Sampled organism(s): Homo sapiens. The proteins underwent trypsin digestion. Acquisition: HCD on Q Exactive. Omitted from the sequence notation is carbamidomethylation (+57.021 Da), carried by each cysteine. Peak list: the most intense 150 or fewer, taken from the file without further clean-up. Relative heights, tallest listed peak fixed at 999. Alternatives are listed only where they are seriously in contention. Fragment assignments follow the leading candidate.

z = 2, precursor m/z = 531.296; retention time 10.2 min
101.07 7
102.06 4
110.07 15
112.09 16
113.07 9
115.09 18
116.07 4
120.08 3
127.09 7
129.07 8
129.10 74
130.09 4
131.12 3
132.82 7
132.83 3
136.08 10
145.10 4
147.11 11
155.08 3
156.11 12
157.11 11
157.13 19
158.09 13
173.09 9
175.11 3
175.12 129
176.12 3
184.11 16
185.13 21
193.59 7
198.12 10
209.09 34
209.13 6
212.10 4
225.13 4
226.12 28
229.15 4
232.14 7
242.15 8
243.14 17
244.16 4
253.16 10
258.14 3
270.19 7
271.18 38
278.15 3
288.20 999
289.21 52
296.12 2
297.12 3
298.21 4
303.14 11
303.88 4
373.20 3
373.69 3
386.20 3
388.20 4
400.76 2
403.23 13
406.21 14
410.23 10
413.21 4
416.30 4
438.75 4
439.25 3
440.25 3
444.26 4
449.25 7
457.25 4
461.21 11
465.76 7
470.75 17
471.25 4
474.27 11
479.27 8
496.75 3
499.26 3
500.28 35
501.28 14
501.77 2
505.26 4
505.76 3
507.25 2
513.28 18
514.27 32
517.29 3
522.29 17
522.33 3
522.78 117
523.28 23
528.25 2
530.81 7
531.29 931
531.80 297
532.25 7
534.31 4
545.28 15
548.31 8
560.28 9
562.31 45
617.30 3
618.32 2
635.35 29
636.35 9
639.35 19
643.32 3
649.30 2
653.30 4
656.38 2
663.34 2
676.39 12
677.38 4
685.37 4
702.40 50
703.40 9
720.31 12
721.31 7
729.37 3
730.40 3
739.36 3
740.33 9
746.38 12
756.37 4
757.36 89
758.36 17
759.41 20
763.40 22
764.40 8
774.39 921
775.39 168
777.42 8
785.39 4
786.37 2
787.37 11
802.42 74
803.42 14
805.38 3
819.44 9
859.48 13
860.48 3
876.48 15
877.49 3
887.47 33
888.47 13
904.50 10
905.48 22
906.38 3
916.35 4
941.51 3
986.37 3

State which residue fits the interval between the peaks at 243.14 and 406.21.
A gap of 163.07 fits tyrosine (Y), residue mass 163.06.

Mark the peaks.
ion	m/z
y1	175.12
y2	288.20
y3	403.23
y4	500.28
y5	656.38
y6	819.44
y6(2+)	410.23
y7(2+)	474.27
b2	243.14
b3	406.21
b4	562.31
b6	774.39
b7	887.47
y1-H2O	157.11
y1-NH3	158.09
y2-H2O	270.19
y2-NH3	271.18
y3-NH3	386.20
y5-NH3	639.35
y6-NH3	802.42
y7-NH3(2+)	465.76
b2-H2O	225.13
b2-NH3	226.12
b3-H2O	388.20
b4-NH3	545.28
b6-H2O	756.37
b6-NH3	757.36
a4	534.31
a7	859.48
parent-H2O(2+)	522.29
parent-NH3(2+)	522.78
parent(2+)	531.29
int. YRPD	532.25
Imm-R-NH3	112.09
Imm-Y	136.08
y1 isotope	176.12
y2 isotope	289.21
y4 isotope	501.28
parent-NH3(2+) isotope	523.28
parent(2+) isotope	531.80
b6-NH3 isotope	758.36
b6 isotope	775.39
y6-NH3 isotope	803.42
a7 isotope	860.48
b7 isotope	888.47

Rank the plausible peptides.
NKYRPDLR - confident, 99%

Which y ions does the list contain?
y1, y2, y3, y4, y5, y6 and y7.

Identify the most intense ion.
m/z 288.20 represents y2, namely the last 2 residues (LR), charge 1+.

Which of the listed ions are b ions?
b2, b3, b4, b6 and b7.

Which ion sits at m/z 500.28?
The signal at m/z 500.28 corresponds to y4, namely the last 4 residues (PDLR), charge 1+.